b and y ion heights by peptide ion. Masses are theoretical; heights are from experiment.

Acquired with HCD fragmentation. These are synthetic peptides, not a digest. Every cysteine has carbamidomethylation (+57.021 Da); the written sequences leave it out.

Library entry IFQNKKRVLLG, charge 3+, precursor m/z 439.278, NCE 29
• pico m/z 189.123, int. 3 (y(2))
• pico m/z 261.160, int. 2 (b(2))
• pico m/z 407.287, int. 1 (y(7)^2)
• pico m/z 464.309, int. 4 (y(8)^2)
• pico m/z 507.814, int. 10 (b(8)^2)
• pico m/z 528.338, int. 18 (y(9)^2)
• pico m/z 557.377, int. 2 (y(5))
• pico m/z 564.356, int. 22 (b(9)^2)
• pico m/z 601.872, int. 100 (y(10)^2)
• pico m/z 620.898, int. 1 (b(10)^2)
• pico m/z 685.472, int. 4 (y(6))
• pico m/z 813.567, int. 2 (y(7))
• pico m/z 927.610, int. 4 (y(8))

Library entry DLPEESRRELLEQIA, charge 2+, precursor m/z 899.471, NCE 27
• pico m/z 203.139, int. 1 (y(2))
• pico m/z 229.118, int. 1 (b(2))
• pico m/z 556.770, int. 2 (b(9)^2)
• pico m/z 607.846, int. 8 (y(10)^2)
• pico m/z 613.312, int. 1 (b(10)^2)
• pico m/z 669.854, int. 1 (b(11)^2)
• pico m/z 672.367, int. 7 (y(11)^2)
• pico m/z 734.376, int. 12 (b(12)^2)
• pico m/z 785.415, int. 8 (y(13)^2)
• pico m/z 798.405, int. 6 (b(13)^2)
• pico m/z 841.957, int. 100 (y(14)^2)
• pico m/z 854.947, int. 8 (b(14)^2)
• pico m/z 983.490, int. 1 (b(8))

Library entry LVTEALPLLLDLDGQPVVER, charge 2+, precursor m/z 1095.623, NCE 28
• pico m/z 175.119, int. 4 (y(1))
• pico m/z 213.160, int. 4 (b(2))
• pico m/z 304.162, int. 9 (y(2))
• pico m/z 314.207, int. 3 (b(3))
• pico m/z 403.230, int. 8 (y(3))
• pico m/z 443.250, int. 5 (b(4))
• pico m/z 514.287, int. 46 (b(5))
• pico m/z 599.351, int. 37 (y(5))
• pico m/z 627.371, int. 32 (b(6))
• pico m/z 724.424, int. 4 (b(7))
• pico m/z 727.410, int. 3 (y(6))
• pico m/z 782.441, int. 20 (y(14)^2)
• pico m/z 784.431, int. 22 (y(7))
• pico m/z 837.508, int. 8 (b(8))
• pico m/z 838.983, int. 5 (y(15)^2)
• pico m/z 899.458, int. 12 (y(8))
• pico m/z 950.592, int. 8 (b(9))
• pico m/z 1012.542, int. 11 (y(9))
• pico m/z 1063.676, int. 3 (b(10))
• pico m/z 1127.569, int. 22 (y(10))
• pico m/z 1178.703, int. 2 (b(11))
• pico m/z 1240.653, int. 24 (y(11))
• pico m/z 1291.787, int. 1 (b(12))
• pico m/z 1353.737, int. 10 (y(12))
• pico m/z 1466.821, int. 4 (y(13))
• pico m/z 1563.874, int. 100 (y(14))
• pico m/z 1591.894, int. 2 (b(15))
• pico m/z 1676.958, int. 6 (y(15))
• pico m/z 1747.995, int. 2 (y(16))

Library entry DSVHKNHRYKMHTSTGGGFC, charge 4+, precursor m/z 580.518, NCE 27
• pico m/z 179.048, int. 100 (y(1))
• pico m/z 203.066, int. 1 (b(2))
• pico m/z 326.117, int. 6 (y(2))
• pico m/z 439.194, int. 2 (b(4))
• pico m/z 487.749, int. 1 (b(8)^2)
• pico m/z 545.604, int. 1 (b(13)^3)
• pico m/z 567.289, int. 1 (b(5))
• pico m/z 569.281, int. 1 (b(9)^2)
• pico m/z 574.615, int. 2 (b(14)^3)
• pico m/z 608.297, int. 2 (b(15)^3)
• pico m/z 627.304, int. 4 (b(16)^3)
• pico m/z 646.311, int. 8 (b(17)^3)
• pico m/z 665.318, int. 79 (b(18)^3)
• pico m/z 714.341, int. 55 (b(19)^3)
• pico m/z 767.378, int. 2 (b(12)^2)
• pico m/z 817.902, int. 1 (b(13)^2)
• pico m/z 818.390, int. 2 (b(7))
• pico m/z 940.453, int. 1 (b(16)^2)
• pico m/z 997.474, int. 16 (b(18)^2)

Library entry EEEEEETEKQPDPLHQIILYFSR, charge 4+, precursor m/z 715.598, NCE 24
• pico m/z 259.092, int. 26 (b(2))
• pico m/z 286.645, int. 5 (y(4)^2)
• pico m/z 388.135, int. 6 (b(3))
• pico m/z 409.219, int. 8 (y(3))
• pico m/z 533.628, int. 23 (y(13)^3)
• pico m/z 572.283, int. 18 (y(4))
• pico m/z 588.830, int. 11 (y(9)^2)
• pico m/z 619.012, int. 7 (y(15)^3)
• pico m/z 662.027, int. 7 (y(16)^3)
• pico m/z 685.367, int. 20 (y(5))
• pico m/z 693.898, int. 52 (y(11)^2)
• pico m/z 695.709, int. 20 (y(17)^3)
• pico m/z 738.723, int. 29 (y(18)^3)
• pico m/z 751.412, int. 7 (y(12)^2)
• pico m/z 781.737, int. 36 (y(19)^3)
• pico m/z 798.451, int. 14 (y(6))
• pico m/z 799.938, int. 100 (y(13)^2)
• pico m/z 824.752, int. 30 (y(20)^3)
• pico m/z 867.766, int. 41 (y(21)^3)
• pico m/z 911.535, int. 5 (y(7))
• pico m/z 1039.594, int. 4 (y(8))

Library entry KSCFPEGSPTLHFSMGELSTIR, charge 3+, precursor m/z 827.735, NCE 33
• pico m/z 175.119, int. 29 (y(1))
• pico m/z 546.245, int. 8 (b(10)^2)
• pico m/z 589.367, int. 13 (y(5))
• pico m/z 639.319, int. 23 (y(11)^2)
• pico m/z 671.316, int. 15 (b(12)^2)
• pico m/z 775.431, int. 30 (y(7))
• pico m/z 788.367, int. 14 (b(14)^2)
• pico m/z 794.911, int. 24 (y(14)^2)
• pico m/z 838.427, int. 11 (y(15)^2)
• pico m/z 866.938, int. 14 (y(16)^2)
• pico m/z 893.382, int. 12 (b(8))
• pico m/z 906.471, int. 30 (y(8))
• pico m/z 979.986, int. 56 (y(18)^2)
• pico m/z 993.503, int. 83 (y(9))
• pico m/z 1053.520, int. 13 (y(19)^2)
• pico m/z 1091.483, int. 9 (b(10))
• pico m/z 1133.535, int. 9 (y(20)^2)
• pico m/z 1140.572, int. 100 (y(10))
• pico m/z 1204.567, int. 37 (b(11))
• pico m/z 1277.631, int. 43 (y(11))
• pico m/z 1390.715, int. 13 (y(12))
• pico m/z 1588.815, int. 11 (y(14))

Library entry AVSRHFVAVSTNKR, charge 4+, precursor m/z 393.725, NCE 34
• pico m/z 152.111, int. 1 (y(2)^2)
• pico m/z 171.113, int. 29 (b(2))
• pico m/z 175.119, int. 61 (y(1))
• pico m/z 207.627, int. 1 (b(4)^2)
• pico m/z 209.132, int. 5 (y(3)^2)
• pico m/z 258.145, int. 4 (b(3))
• pico m/z 259.656, int. 7 (y(4)^2)
• pico m/z 276.156, int. 14 (b(5)^2)
• pico m/z 303.172, int. 23 (y(5)^2)
• pico m/z 303.214, int. 30 (y(2))
• pico m/z 341.198, int. 2 (y(9)^3)
• pico m/z 349.690, int. 76 (b(6)^2)
• pico m/z 352.198, int. 1 (b(10)^3)
• pico m/z 352.706, int. 15 (y(6)^2)
• pico m/z 388.225, int. 19 (y(7)^2)
• pico m/z 399.224, int. 72 (b(7)^2)
• pico m/z 414.246, int. 24 (b(4))
• pico m/z 417.257, int. 41 (y(3))
• pico m/z 434.743, int. 58 (b(8)^2)
• pico m/z 437.759, int. 5 (y(8)^2)
• pico m/z 467.928, int. 8 (y(12)^3)
• pico m/z 484.277, int. 7 (b(9)^2)
• pico m/z 500.951, int. 2 (y(13)^3)
• pico m/z 518.305, int. 34 (y(4))
• pico m/z 527.793, int. 2 (b(10)^2)
• pico m/z 551.305, int. 44 (b(5))
• pico m/z 579.823, int. 1 (y(10)^2)
• pico m/z 605.337, int. 100 (y(5))
• pico m/z 698.373, int. 34 (b(6))
• pico m/z 699.386, int. 11 (b(13)^2)
• pico m/z 701.389, int. 2 (y(12)^2)
• pico m/z 704.405, int. 30 (y(6))
• pico m/z 775.442, int. 39 (y(7))
• pico m/z 797.442, int. 11 (b(7))
• pico m/z 868.479, int. 8 (b(8))
• pico m/z 874.510, int. 4 (y(8))
• pico m/z 967.547, int. 1 (b(9))
• pico m/z 1021.579, int. 1 (y(9))